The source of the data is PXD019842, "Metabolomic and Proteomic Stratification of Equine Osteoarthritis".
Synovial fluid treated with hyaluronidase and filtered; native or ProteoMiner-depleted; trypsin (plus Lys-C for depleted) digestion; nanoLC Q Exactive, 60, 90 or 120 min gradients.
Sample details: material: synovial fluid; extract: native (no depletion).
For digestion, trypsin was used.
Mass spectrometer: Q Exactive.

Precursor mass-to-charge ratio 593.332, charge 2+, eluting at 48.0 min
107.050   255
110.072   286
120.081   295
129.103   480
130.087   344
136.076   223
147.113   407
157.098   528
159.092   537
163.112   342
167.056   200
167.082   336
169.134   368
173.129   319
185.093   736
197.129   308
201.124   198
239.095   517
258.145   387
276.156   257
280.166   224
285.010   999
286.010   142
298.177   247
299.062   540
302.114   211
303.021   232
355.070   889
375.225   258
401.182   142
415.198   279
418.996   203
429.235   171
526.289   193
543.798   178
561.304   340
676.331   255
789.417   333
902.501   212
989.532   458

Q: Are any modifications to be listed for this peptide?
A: Yes, the following: deamidation on Q9.

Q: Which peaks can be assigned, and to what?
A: 147.113 y1 +K, 276.156 y2 +Q[Deamidated], 375.225 y3 +V, 561.304 y4 +W, 676.331 y5 +D, 789.417 y6 +L, 902.501 y7 +I, 989.532 y8 +S, 543.798 y9^2 +P, 197.129 b2 +VP, 129.103 y1-H2O, 130.087 y1-NH3, 258.145 y2-H2O, 169.134 a2, 280.166 int PSI-H2O, 298.177 int PSI, 401.182 int DWV, 415.198 int LDW, 429.235 int SILD, 526.289 int PSILD, 159.092 W immonium

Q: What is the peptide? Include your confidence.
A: VPSILDWVQ[Deamidated]K
Confidence: 0.99

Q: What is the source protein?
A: Haptoglobin (LOC100067869, F6XWM5), residues 352 to 361.

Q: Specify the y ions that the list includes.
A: y1, y2, y3, y4, y5, y6, y7, y8 and y9.